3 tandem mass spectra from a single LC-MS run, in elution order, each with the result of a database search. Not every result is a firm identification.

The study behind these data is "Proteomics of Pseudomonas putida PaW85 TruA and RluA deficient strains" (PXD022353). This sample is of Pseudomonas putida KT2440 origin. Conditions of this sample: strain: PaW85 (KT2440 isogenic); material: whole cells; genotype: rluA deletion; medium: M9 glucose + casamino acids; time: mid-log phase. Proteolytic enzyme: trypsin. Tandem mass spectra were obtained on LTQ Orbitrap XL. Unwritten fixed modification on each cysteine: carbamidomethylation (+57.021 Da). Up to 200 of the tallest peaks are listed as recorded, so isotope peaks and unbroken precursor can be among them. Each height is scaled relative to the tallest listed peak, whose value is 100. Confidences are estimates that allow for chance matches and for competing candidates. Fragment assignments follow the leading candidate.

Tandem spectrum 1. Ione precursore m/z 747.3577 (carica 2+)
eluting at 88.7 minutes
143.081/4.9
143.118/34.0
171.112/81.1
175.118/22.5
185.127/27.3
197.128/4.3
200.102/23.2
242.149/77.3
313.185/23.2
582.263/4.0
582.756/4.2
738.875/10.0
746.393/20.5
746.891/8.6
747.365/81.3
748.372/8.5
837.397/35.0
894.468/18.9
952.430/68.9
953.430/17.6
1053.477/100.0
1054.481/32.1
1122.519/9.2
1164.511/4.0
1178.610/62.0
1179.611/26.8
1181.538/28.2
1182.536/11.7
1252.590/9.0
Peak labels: 175.118 is y1 | 837.397 is y7 | 952.430 is y8 | 1053.477 is y9 | 1181.538 is y10 | 1252.590 is y11 | 171.112 is b2 | 242.149 is b3 | 313.185 is b4 | 1164.511 is y10-NH3 | 582.263 is y10-H2O++ | 582.756 is y10-NH3++ | 143.118 is a2 | 747.365 is precursor++ | 143.081 is int AA | 200.102 is int AQ | 953.430 is y8 isotope | 1054.481 is y9 isotope | 1182.536 is y10 isotope
Possible peptides:
1. VAAAQTN[+0.9840]GAQQFMR [confident, 98%]
Modified residues: deamidation on N7 | Molecular formula: C62H100N20O21S | Backbone bonds with an ion: 7 of 13 | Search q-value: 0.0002 | Protein match: Uncharacterized protein (PP_5467, A0A140FW16) | Protein's organism: Pseudomonas putida | Measured neutral mass: 1492.701 Da

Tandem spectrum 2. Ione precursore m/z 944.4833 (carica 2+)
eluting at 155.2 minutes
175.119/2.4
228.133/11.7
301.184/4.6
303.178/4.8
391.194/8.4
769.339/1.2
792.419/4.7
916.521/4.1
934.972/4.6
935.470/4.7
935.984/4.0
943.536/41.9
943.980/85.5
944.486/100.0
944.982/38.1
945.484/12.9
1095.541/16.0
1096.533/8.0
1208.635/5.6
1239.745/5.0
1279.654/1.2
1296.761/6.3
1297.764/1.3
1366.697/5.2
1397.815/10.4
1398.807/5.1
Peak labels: 175.119 is y1 | 303.178 is y3 | 769.339 is y7 | 1095.541 is y11 | 1208.635 is y12 | 1279.654 is y13 | 1366.697 is y14 | 792.419 is b8 | 934.972 is precursor-H2O++ | 943.980 is precursor++ | 228.133 is int LGG | 935.470 is precursor-H2O++ isotope | 944.486 is precursor++ isotope | 944.982 is precursor++ 2nd isotope | 945.484 is precursor++ 3rd isotope
Possible peptides:
1. KASSFSALGGLVYSTDAGR isolated at M+1 [fairly confident, 90%]
Modified residues: none | Molecular formula: C82H131N23O28 | Backbone bonds with an ion: 7 of 18 | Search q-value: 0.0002 | Protein match: Translation-related factor (yciH, Q88QC8) | Protein's organism: Pseudomonas putida | Measured neutral mass: 1886.952 Da (M+1 peak)

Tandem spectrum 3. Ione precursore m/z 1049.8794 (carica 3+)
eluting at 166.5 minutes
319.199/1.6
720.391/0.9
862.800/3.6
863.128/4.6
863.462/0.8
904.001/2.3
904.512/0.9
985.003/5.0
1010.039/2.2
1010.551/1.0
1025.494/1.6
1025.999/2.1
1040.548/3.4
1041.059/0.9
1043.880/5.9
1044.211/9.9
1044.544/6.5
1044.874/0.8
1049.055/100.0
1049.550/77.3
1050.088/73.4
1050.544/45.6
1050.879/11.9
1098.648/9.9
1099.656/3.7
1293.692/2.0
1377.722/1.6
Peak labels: 319.199 is y3 | 1098.648 is y12 | 904.001 is y20++ | 1010.039 is y22++ | 1293.692 is y27++ | 1025.494 is b20++ | 1043.880 is precursor-H2O+++ | 1025.999 is b20++ isotope | 1044.211 is precursor-H2O+++ isotope | 1044.544 is precursor-H2O+++ 2nd isotope | 1044.874 is precursor-H2O+++ 3rd isotope | 1099.656 is y12 isotope
Possible peptides:
1. ELGFDPEKVNPN[+0.9840]GSGISLGHPVGATGAIIATK [tentative, 60%]
2. anything else [tentative, 40%]
Measured neutral mass: 3146.616 Da